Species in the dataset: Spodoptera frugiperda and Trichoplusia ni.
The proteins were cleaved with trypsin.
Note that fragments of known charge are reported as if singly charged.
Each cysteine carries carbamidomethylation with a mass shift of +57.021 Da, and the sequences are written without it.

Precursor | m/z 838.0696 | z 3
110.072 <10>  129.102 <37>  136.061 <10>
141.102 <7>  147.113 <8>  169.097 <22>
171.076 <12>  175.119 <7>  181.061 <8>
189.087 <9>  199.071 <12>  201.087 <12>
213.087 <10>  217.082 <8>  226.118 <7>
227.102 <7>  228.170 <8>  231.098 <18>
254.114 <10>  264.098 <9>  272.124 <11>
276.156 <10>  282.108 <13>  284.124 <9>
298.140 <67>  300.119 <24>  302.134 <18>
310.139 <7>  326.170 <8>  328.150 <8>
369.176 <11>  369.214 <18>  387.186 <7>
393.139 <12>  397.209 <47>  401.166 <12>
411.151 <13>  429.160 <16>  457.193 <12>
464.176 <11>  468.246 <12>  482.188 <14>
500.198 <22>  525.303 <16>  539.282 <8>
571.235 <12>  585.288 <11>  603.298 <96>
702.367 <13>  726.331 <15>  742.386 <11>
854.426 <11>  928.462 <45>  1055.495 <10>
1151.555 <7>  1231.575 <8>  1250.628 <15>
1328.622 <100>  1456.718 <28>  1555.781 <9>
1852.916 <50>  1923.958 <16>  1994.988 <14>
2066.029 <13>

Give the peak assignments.
y1-H2O = 129.102 | internal AP-CO = 141.102 | y1 = 147.113 | internal AP = 169.097 | a2 = 189.087 | b2-H2O = 199.071 | internal EA = 201.087 | internal TE-H2O = 213.087 | b2 = 217.082 | internal EP = 227.102 | internal VK = 228.170 | internal TE = 231.098 | internal EAA-H2O = 254.114 | internal EAA = 272.124 | y2 = 276.156 | internal TEA-H2O = 284.124 | internal PAE = 298.140 | b3-H2O = 300.119 | internal TEA = 302.134 | internal PTE-H2O = 310.139 | internal PEV = 326.170 | internal PTE = 328.150 | internal APAE = 369.176 | y3-H2O = 387.186 | internal PAEV = 397.209 | internal PSSE = 401.166 | b4-H2O = 429.160 | internal PTEE = 457.193 | b5-H2O = 500.198 | internal PAEVK = 525.303 | b6-H2O = 571.235 | y5-H2O = 585.288 | y5 = 603.298 | y6 = 702.367 | y8 = 928.462 | y11 = 1231.575 | y12 = 1328.622 | y13 = 1456.718 | y14 = 1555.781 | y17 = 1852.916 | y18 = 1923.958 | y19 = 1994.988 | y20 = 2066.029

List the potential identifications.
1. ESTEAAAPAEVKPSSEPEVPTEEK: very high

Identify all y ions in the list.
y1, y2, y5, y6, y8, y11, y12, y13, y14, y17, y18, y19 and y20.

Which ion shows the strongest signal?
m/z 1328.622 is assigned as y12, that is, the last 12 residues (PSSEPEVPTEEK), charge 1+.